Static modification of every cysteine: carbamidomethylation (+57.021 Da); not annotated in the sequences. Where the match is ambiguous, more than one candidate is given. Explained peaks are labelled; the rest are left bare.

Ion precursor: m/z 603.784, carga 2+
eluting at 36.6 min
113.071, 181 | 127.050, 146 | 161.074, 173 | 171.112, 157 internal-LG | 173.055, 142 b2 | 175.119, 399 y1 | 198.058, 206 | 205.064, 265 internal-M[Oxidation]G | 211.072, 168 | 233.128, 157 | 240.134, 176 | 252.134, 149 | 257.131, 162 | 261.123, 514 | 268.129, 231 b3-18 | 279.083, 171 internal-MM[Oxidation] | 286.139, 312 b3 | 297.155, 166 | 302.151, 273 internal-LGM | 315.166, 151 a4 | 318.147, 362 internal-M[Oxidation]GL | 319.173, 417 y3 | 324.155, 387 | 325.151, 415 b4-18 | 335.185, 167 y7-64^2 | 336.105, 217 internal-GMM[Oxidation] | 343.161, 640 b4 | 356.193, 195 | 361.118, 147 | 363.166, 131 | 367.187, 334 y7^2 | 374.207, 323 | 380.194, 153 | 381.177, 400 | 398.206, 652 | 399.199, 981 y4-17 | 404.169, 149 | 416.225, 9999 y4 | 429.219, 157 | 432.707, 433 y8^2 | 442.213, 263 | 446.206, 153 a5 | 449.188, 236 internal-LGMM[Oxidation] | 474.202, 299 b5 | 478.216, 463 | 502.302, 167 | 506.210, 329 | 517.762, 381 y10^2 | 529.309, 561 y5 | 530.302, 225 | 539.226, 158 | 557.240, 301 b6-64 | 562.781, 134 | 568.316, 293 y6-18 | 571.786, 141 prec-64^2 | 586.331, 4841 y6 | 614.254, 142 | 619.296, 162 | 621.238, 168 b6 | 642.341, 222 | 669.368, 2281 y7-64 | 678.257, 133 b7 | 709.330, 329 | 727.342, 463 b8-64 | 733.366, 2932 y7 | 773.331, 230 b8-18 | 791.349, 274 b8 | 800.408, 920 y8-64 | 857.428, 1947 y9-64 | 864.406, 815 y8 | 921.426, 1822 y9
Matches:
- GDLGMM[Oxidation]GLPGSR (prob. 0.99)
Formula: C48H83N15O17S2 | Monoisotopic mass: 1205.5533 Da | Share of listed intensity explained: 82% | Bonds covered: 9 of 11 | Protein match: Acetylcholinesterase collagenic tail peptide (COLQ, Q9Y215) | Protein positions: 159-170 | Organism: Homo sapiens | Observed mass: 1205.553 Da | Residues the ladder does not order: G1-D2, G10-S11

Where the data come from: The sample was sourced from Homo sapiens. The enzyme used for digestion was trypsin. Note that fragmentation was by HCD.